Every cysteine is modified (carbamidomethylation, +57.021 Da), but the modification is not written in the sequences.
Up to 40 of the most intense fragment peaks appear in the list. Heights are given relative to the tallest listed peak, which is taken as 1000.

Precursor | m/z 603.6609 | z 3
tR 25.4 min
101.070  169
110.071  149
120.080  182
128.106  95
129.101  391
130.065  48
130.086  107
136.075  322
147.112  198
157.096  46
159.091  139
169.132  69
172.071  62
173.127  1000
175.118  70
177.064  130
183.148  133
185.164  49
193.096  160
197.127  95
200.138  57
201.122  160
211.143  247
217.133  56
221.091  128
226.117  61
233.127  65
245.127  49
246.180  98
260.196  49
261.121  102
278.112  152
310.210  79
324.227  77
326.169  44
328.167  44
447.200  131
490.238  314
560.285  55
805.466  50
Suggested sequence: TVGYGVQNGKPYWIVK
Chance of being right: 75%
Other contenders: none
Explained peaks: 101.070 (imm Q) | 129.101 (y1-H2O) | 130.086 (y1-NH3) | 136.075 (imm Y) | 147.112 (y1) | 159.091 (imm W) | 173.127 (a2) | 201.122 (b2) | 246.180 (y2) | 278.112 (int GYG) | 447.200 (int PYW) | 560.285 (int PYWI) | 805.466 (y6)

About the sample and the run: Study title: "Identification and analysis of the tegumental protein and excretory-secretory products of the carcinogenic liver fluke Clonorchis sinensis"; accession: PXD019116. Species listed for the study: Rattus norvegicus and Clonorchis sinensis. Experimental condition: time: adult stage. For digestion, trypsin was used. Data were collected on LTQ Orbitrap Elite.